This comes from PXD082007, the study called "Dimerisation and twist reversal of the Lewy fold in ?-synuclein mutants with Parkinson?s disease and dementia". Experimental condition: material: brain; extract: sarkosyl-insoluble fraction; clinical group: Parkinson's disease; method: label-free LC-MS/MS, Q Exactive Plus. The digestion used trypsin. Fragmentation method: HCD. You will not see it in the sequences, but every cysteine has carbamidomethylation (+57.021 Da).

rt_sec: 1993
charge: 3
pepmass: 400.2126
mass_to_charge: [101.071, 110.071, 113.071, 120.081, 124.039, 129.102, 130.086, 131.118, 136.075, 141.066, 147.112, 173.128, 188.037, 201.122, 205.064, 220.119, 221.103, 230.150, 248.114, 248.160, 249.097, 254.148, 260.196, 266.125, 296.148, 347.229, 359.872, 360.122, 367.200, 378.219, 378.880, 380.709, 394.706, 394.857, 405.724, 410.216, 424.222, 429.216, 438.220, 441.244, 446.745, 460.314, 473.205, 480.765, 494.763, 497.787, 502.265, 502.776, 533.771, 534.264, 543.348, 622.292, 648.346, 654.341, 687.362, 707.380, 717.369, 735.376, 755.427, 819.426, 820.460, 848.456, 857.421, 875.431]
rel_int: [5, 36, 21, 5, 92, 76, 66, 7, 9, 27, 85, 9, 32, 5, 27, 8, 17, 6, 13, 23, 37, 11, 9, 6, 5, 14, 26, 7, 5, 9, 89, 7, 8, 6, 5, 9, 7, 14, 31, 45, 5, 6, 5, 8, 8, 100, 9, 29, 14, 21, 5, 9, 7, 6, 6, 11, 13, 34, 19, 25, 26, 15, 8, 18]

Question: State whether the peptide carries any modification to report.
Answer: Affirmative: oxidation on M2.

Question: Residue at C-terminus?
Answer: Lysine [K].

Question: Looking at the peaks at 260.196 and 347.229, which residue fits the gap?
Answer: Taking the difference yields 87.033, in agreement with serine (S), residue mass 87.032.

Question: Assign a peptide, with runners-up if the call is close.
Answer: GM[+15.9949]LARGSYSIK
Assignment confidence: 99%
Other contenders: none in contention

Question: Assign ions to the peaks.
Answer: 129.102 y1-H2O | 130.086 y1-NH3 | 136.075 Imm-Y | 141.066 b2-CH4SO | 147.112 y1 | 205.064 b2 | 254.148 b3-CH4SO | 260.196 y2 | 347.229 y3 | 378.880 prec-CH4SO^3+ | 405.724 y7^2+ | 441.244 y8^2+ | 497.787 y9^2+ | 654.341 y6 | 875.431 b9-CH4SO

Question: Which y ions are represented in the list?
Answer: y1, y2, y3, y6, y7, y8 and y9.